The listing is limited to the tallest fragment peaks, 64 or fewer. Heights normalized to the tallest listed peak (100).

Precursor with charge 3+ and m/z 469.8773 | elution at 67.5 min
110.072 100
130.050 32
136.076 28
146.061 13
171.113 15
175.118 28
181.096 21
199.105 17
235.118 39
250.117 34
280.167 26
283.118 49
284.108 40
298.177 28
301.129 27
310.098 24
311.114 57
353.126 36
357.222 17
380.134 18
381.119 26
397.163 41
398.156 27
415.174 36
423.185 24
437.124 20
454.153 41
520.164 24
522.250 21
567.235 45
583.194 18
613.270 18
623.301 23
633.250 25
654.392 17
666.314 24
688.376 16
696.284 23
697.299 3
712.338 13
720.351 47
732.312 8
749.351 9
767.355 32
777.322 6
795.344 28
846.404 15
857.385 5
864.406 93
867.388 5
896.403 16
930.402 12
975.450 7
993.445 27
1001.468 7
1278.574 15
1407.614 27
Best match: NYHPTVIC[+305.0682]R
Est. probability: 90%
Not ruled out: -
Elemental formula: C58H90N18O19S2; Calculated mass: 1406.6071 Da; Explained intensity: 30%; Bonds covered: 5 of 8
Labelled peaks:
110.072,immonium H
136.076,immonium Y
175.118,y1+
250.117,a2+
298.177,internal PTV
397.163,b3-H2O+
415.174,b3+
583.194,y2+
613.270,b5+
696.284,y3+
712.338,b6+
795.344,y4+
993.445,y6+
1407.614,parent+

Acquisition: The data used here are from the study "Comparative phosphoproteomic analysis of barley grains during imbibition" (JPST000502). Enzymatic digestion was performed using trypsin. MS instrument: TripleTOF 5600.